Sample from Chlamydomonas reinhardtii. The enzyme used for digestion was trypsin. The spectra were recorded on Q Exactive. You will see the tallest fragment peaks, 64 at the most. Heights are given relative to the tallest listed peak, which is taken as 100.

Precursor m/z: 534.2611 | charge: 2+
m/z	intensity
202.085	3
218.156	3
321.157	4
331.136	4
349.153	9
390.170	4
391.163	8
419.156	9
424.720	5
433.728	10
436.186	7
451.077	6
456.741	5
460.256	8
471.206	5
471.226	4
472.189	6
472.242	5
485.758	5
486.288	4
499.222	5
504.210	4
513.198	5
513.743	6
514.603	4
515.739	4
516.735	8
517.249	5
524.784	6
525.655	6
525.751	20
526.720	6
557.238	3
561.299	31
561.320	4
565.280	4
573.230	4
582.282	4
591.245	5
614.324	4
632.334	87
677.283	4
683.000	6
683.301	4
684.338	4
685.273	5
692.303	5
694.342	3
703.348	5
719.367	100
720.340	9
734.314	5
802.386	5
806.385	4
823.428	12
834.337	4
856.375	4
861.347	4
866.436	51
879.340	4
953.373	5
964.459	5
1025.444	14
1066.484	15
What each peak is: y5 460.256, y6 +T 561.299, y7 +A 632.334, y8 +S 719.367, y9 +F 866.436, y9++ 433.728, b2 +SN 202.085, b3 +F 349.153, b4 +S 436.186, y7-H2O 614.324, y9-H2O++ 424.720, b3-H2O 331.136, b4-NH3 419.156, b6-NH3 591.245, a3 321.157, precursor-NH3++ 525.751
Call: SNFSATNAGAK - 99%
Elemental formula: C44H70N14O17
Theoretical neutral mass: 1066.5043 Da
Precursor mass error: +3.1 ppm
Matched intensity: 58%
Protein match: Flagellar associated protein (CHLRE_14g614850v5, A0A2K3CXH6)
Residues: 1652-1662
Protein's organism: Chlamydomonas reinhardtii
Measured neutral mass: 1066.508 Da
Residues whose order the peaks leave open: S1-N2, N7-K11